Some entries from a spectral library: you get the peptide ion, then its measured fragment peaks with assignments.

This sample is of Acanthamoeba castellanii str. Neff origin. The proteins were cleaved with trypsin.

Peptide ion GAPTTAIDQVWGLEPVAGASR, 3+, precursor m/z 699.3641
102.055 | 1.0 "immonium E"
130.065 | 4.5
143.118 | 1.7 "int. GL-CO"
159.092 | 14.9 "immonium W"
169.134 | 6.7 "int. PV-CO"
171.113 | 3.7 "int. GL"
175.118 | 1.5 "y1"
197.129 | 1.8 "int. PV"
199.107 | 1.1 "int. PT"
244.111 | 1.1
268.166 | 1.5 "int. PVA"
282.145 | 1.3
325.186 | 1.3 "int. PVAG"
343.162 | 1.3 "int. DQV"
357.190 | 1.8 "int. WGL"
390.211 | 6.4 "y4"
461.246 | 18.2 "y5"
470.865 | 1.0
484.277 | 2.1 "int. PTTAI"
486.229 | 1.8
499.248 | 1.5 "b6"
560.314 | 5.9 "y6"
599.302 | 2.5 "int. PTTAID"
612.332 | 2.0 "b7"
657.367 | 100.0 "y7"
657.470 | 1.2
727.358 | 2.0 "b8"
747.380 | 1.2
768.411 | 1.5 "y8-H2O"
786.403 | 18.6 "y8"
826.426 | 2.7 "y16-NH3(2+)"
900.496 | 1.7
956.515 | 23.8 "y10"
1142.584 | 9.0 "y11"
Confidence in the match: 99%

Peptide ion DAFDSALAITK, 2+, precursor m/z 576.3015
113.341 | 2.7
116.591 | 2.8
120.081 | 100.0 "immonium F"
129.103 | 2.9 "y1-H2O"
130.086 | 3.1 "y1-NH3"
159.077 | 48.7 "a2"
187.071 | 27.1 "b2"
191.117 | 5.0
217.096 | 3.1
248.161 | 19.2 "y2"
263.102 | 7.3 "int. FD"
274.104 | 3.8 "int. DSA"
276.133 | 3.1
334.141 | 6.5 "b3"
343.196 | 4.2 "int. SALA"
361.244 | 14.6 "y3"
387.182 | 5.7
432.280 | 17.1 "y4"
456.279 | 4.0
458.225 | 20.1
545.365 | 6.4 "y5"
616.400 | 8.6 "y6"
680.518 | 4.8
703.440 | 28.5 "y7"
704.430 | 8.2
800.445 | 7.8 "y8-H2O"
818.462 | 59.3 "y8"
965.528 | 18.6 "y9"
Confidence in the match: 99%